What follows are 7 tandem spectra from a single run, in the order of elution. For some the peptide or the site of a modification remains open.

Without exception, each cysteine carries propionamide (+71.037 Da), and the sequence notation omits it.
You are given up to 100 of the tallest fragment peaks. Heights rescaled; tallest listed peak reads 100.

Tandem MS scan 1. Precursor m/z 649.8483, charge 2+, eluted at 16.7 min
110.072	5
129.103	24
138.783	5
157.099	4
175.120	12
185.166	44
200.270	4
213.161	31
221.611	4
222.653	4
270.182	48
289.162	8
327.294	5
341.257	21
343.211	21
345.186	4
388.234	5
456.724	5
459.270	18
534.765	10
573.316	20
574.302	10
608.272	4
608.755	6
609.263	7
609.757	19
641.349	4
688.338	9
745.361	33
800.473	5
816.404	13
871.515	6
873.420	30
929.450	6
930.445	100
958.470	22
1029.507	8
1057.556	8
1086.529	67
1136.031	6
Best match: VIGVGGAGN[Deamidated]NAVNR
Certainty: low, 60%
Other possibilities: VIGVGGAGNN[Deamidated]AVNR, low, 40%
The peaks do not settle the modification site.
Peaks accounted for (top candidate): 175.12 = y1, 289.16 = y2, 388.23 = y3, 459.27 = y4, 573.32 = y5, 688.34 = y6, 745.36 = y7, 816.40 = y8, 873.42 = y9, 930.45 = y10, 1029.51 = y11, 1086.53 = y12, 213.16 = b2, 270.18 = b3, 185.17 = a2, 129.10 = int. GV-CO, 157.10 = int. GV

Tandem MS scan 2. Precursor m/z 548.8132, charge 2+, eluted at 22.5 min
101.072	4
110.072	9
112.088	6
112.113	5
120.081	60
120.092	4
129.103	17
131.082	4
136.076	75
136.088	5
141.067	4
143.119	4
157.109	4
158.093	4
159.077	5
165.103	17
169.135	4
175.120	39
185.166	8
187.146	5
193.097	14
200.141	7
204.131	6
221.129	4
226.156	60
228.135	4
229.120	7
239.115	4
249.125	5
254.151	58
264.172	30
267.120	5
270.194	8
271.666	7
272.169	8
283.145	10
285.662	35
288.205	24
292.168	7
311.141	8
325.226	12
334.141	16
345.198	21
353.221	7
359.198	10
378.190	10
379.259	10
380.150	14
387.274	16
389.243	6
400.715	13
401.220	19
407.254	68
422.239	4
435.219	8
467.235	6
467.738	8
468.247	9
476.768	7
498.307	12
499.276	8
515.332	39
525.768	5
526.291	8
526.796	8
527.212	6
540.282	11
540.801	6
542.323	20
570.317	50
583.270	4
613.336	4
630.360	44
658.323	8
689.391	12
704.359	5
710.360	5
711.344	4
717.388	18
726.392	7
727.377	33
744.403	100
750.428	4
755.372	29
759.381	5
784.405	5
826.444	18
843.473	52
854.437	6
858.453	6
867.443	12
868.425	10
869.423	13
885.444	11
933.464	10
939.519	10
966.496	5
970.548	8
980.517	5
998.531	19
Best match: GT[Dehydrated]LVNDQVLR
Certainty: fairly high, 85%
Other possibilities: n/a
Calculated mass: 1095.6037 Da; Precursor mass error: +7.5 ppm; Matched intensity: 37%
Peaks accounted for: 175.12 = y1, 288.21 = y2, 387.27 = y3, 515.33 = y4, 630.36 = y5, 744.40 = y6, 843.47 = y7, 422.24 = y7++, 141.07 = b2, 254.15 = b3, 353.22 = b4, 157.11 = y1-H2O, 158.09 = y1-NH3, 270.19 = y2-H2O, 498.31 = y4-NH3, 613.34 = y5-NH3, 726.39 = y6-H2O, 727.38 = y6-NH3, 826.44 = y7-NH3, 226.16 = a3, 325.23 = a4, 101.07 = immonium Q, 112.09 = immonium R-NH3

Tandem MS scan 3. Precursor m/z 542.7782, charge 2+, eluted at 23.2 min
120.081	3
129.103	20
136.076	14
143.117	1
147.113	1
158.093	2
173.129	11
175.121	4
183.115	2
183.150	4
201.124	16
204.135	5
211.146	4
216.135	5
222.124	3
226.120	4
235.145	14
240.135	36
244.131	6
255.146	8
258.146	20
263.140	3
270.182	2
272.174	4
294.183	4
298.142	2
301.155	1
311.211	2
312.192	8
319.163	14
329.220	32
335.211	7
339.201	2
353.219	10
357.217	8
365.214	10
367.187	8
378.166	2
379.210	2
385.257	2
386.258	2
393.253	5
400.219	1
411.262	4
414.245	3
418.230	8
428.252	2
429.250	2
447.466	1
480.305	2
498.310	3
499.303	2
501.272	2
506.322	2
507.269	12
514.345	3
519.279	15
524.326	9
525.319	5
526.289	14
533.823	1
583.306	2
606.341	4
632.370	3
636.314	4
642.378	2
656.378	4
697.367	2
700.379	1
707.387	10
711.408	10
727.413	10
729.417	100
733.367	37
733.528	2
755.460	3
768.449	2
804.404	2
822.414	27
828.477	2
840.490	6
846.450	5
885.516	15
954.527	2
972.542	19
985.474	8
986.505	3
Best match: VYDTVQFGR
Certainty: fairly high, 95%
Other possibilities: n/a
Calculated mass: 1083.5349 Da; Precursor mass error: +6.4 ppm; Matched intensity: 15%
Peaks accounted for: 175.12 = y1, 379.21 = y3, 507.27 = y4, 606.34 = y5, 707.39 = y6, 822.41 = y7, 985.47 = y8, 263.14 = b2, 378.17 = b3, 158.09 = y1-NH3, 804.40 = y7-H2O, 235.15 = a2, 120.08 = immonium F, 136.08 = immonium Y

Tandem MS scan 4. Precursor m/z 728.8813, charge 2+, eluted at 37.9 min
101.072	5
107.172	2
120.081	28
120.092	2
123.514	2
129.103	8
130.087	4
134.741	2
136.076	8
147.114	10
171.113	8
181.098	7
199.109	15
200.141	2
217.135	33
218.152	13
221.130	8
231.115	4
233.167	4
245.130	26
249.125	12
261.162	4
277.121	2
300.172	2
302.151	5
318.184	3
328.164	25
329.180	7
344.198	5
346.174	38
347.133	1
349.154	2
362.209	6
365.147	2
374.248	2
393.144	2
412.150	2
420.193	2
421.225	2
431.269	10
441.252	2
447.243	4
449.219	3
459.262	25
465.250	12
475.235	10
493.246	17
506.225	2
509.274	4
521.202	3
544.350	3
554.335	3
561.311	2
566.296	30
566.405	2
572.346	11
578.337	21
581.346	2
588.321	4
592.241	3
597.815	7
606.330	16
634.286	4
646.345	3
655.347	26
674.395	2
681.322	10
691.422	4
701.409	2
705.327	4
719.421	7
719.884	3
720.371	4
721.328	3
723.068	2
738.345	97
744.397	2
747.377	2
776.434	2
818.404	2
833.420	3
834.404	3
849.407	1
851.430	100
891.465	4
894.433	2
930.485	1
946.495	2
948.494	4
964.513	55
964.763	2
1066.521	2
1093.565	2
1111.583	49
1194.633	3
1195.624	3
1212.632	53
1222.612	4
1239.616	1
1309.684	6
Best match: not identified

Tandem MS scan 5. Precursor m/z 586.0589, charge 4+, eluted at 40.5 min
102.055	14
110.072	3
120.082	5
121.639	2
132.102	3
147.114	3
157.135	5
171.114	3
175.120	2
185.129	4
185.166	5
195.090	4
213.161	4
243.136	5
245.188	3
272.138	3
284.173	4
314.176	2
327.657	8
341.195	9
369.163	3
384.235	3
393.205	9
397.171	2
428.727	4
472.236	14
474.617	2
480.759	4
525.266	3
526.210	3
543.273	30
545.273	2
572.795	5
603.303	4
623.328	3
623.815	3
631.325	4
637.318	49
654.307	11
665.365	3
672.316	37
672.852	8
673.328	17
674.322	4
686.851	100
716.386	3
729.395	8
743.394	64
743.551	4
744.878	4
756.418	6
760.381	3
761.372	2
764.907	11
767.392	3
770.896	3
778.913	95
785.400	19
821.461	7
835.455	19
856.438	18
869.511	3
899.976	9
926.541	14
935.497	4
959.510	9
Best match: no peptide assigned

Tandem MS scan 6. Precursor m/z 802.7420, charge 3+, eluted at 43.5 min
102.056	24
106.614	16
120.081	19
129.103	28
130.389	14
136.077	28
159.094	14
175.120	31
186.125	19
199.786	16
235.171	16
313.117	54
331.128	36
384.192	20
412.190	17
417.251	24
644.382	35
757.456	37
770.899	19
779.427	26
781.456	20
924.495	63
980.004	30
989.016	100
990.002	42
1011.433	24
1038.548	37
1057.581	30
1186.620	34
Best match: ESNVEGSFLEKENWLQVLER
Certainty: fairly high, 90%
Other possibilities: n/a
Calculated mass: 2405.1863 Da; Precursor mass error: +7.4 ppm; Matched intensity: 67%
Peaks accounted for: 175.12 = y1, 417.25 = y3, 644.38 = y5, 757.46 = y6, 1057.58 = y8, 1186.62 = y9, 924.50 = y15++, 989.02 = y16++, 1038.55 = y17++, 331.13 = b3, 980.00 = y16-H2O++, 313.12 = b3-H2O, 412.19 = b4-H2O, 102.06 = a1, 120.08 = immonium F, 159.09 = immonium W

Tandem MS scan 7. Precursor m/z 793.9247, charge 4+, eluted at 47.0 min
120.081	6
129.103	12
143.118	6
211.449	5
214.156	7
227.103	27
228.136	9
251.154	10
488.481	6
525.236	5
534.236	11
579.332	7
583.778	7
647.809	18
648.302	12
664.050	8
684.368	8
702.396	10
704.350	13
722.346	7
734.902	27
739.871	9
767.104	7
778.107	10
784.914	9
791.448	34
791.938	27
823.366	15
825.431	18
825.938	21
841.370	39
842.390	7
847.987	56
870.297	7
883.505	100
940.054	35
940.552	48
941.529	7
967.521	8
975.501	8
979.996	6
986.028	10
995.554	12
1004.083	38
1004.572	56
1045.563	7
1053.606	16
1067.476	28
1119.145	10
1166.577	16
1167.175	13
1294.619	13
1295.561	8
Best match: no peptide assigned

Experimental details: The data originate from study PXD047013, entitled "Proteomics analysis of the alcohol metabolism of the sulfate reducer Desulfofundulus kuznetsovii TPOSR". Species of origin: Desulfofundulus sp. TPOSR. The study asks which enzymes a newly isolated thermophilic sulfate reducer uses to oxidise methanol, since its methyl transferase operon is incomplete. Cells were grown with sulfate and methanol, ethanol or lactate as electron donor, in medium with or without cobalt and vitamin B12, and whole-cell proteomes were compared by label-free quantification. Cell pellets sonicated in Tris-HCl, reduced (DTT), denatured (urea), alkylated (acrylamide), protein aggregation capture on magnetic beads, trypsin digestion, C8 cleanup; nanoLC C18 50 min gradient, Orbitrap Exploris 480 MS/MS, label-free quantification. Recorded for this sample: strain: TPOSR (DSM 110707); genome: GCF_011393055.1; material: cells; treatment: lactate (20 mM) as electron donor; time: mid-exponential phase. The protease used was trypsin. The measurements used Orbitrap Exploris 480 as the mass spectrometer and HCD for fragmentation.